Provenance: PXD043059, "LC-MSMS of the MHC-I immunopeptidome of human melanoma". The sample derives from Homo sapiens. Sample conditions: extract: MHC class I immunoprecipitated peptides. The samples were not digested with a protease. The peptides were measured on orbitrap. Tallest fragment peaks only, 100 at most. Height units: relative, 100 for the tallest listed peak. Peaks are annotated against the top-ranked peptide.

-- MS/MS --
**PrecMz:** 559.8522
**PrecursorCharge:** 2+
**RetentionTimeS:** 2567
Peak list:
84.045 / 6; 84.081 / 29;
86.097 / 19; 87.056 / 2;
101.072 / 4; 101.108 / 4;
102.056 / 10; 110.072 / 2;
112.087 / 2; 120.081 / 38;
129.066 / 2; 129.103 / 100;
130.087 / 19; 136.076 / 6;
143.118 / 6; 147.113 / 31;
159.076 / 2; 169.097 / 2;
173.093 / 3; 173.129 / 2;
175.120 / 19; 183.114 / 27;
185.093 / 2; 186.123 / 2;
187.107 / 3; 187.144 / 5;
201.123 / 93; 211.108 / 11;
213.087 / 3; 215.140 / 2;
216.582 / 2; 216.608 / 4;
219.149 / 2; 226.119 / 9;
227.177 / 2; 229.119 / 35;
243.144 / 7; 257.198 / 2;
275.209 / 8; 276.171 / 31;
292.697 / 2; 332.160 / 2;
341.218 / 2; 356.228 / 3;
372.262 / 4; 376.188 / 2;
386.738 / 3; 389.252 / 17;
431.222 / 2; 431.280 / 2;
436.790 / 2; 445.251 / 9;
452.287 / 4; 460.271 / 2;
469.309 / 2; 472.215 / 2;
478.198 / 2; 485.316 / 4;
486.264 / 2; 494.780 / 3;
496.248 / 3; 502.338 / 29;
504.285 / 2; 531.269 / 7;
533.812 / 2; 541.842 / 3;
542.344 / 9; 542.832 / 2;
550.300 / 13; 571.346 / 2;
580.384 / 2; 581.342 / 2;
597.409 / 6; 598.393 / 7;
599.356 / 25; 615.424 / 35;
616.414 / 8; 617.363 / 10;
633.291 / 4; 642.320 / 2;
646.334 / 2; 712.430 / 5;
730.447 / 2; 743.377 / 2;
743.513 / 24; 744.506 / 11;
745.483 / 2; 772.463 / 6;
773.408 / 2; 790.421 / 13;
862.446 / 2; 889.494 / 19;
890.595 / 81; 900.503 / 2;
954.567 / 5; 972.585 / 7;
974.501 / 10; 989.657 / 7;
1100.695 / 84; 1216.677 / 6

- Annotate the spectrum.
    147.113 y1
  275.209 y2
  389.252 y3
  502.338 y4
  615.424 y5
  743.513 y6
  372.262 y6^2
  890.595 y7
  989.657 y8
  229.119 b2
  376.188 b3
  504.285 b4
  617.363 b5
  730.447 b6
  972.585 b8
  129.103 y1-H2O
  130.087 y1-NH3
  257.198 y2-H2O
  485.316 y4-NH3
  598.393 y5-NH3
  211.108 b2-H2O
  486.264 b4-H2O
  599.356 b5-H2O
  712.430 b6-H2O
  954.567 b8-H2O
  102.056 a1
  201.123 a2
  227.177 int(IL)
  243.144 int(NK)
  276.171 int(FK)
  341.218 int(ILN)
  356.228 int(LNK)
  84.045 imm. E-H2O
  84.081 imm. K-NH3
  86.097 imm. L/I
  87.056 imm. N
  101.108 imm. K
  120.081 imm. F

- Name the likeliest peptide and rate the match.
  EVFKILNKK - very strong, 99%

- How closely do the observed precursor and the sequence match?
  A theoretical m/z of 559.8502 puts the error at +3.5 ppm.